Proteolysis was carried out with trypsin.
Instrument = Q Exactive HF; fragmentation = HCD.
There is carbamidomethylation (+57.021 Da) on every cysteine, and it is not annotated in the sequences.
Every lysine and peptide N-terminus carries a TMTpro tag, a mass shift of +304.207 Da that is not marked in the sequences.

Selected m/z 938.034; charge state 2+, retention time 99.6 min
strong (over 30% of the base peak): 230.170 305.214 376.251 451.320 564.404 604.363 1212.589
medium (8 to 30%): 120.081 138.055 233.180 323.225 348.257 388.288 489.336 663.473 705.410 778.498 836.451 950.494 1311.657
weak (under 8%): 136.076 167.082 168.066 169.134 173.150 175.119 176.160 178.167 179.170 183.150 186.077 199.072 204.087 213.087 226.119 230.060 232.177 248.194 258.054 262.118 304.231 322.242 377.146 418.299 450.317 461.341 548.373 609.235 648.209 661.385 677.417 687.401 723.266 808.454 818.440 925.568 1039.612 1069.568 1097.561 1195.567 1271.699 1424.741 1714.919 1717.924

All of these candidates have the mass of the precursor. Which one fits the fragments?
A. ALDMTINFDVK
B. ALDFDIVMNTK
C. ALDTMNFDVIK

The answer is C, ALDTMNFDVIK. Ion matches (b and y): 8 for A, 6 for B and 17 for C.

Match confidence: 99%
Fragment ions: 120.081 F immonium, 262.118 NF internal, 305.214 whole tag, 348.257 a(1), 376.251 b(1), 377.146 NFD internal, 451.320 y(1), 461.341 a(2), 489.336 b(2), 564.404 y(2), 604.363 b(3), 663.473 y(3), 677.417 a(4), 687.401 b(4)-H2O, 705.410 b(4), 778.498 y(4), 808.454 a(5), 818.440 b(5)-H2O, 836.451 b(5), 925.568 y(5), 950.494 b(6), 1039.612 y(6), 1069.568 a(7), 1097.561 b(7), 1195.567 b(8)-NH3, 1212.589 b(8), 1271.699 y(8), 1311.657 b(9), 1424.741 b(10)